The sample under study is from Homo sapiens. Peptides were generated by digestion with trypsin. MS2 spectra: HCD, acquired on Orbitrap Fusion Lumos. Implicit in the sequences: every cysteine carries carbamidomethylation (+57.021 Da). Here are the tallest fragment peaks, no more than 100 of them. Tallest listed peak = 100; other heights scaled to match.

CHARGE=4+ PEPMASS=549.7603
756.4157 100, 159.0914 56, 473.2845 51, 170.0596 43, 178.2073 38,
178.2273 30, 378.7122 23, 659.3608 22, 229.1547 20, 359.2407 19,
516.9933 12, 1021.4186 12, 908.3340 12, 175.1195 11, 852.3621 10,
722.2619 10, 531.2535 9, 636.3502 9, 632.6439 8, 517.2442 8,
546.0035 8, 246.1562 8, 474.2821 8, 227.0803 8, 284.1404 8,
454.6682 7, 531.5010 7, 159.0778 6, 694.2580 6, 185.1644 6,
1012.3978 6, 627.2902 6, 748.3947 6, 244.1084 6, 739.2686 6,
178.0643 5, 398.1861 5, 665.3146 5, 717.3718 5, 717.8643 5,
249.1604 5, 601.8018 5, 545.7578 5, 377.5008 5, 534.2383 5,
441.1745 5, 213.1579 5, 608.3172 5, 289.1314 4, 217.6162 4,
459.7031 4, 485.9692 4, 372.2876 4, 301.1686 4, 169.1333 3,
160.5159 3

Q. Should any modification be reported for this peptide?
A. Yes. Reportable: a diglycine remnant of ubiquitin on K10.

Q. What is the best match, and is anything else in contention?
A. WGEDNHWICK(+114.04)PWNLAR
Certainty: 99%

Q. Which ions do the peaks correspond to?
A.
y6	756.4157
imm W	159.0914
y4	473.2845
y6^2	378.7122
y5	659.3608
y3	359.2407
b8-NH3	1021.4186
b7-NH3	908.3340
y1	175.1195
y2	246.1562
internal PW	284.1404
b7-NH3^2	454.6682
b2	244.1084
internal PWN	398.1861

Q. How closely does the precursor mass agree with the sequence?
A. Taking 549.7603 as the calculated m/z, the error equals +0.1 ppm.

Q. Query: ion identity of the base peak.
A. The ion y6 gives the peak at m/z 756.4157; it corresponds to the last 6 residues (PWNLAR), charge 1+.

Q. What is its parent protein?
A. Tubulin--tyrosine ligase-like protein 12 (TTLL12, Q14166), residues 410 to 425.

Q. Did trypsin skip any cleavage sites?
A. None.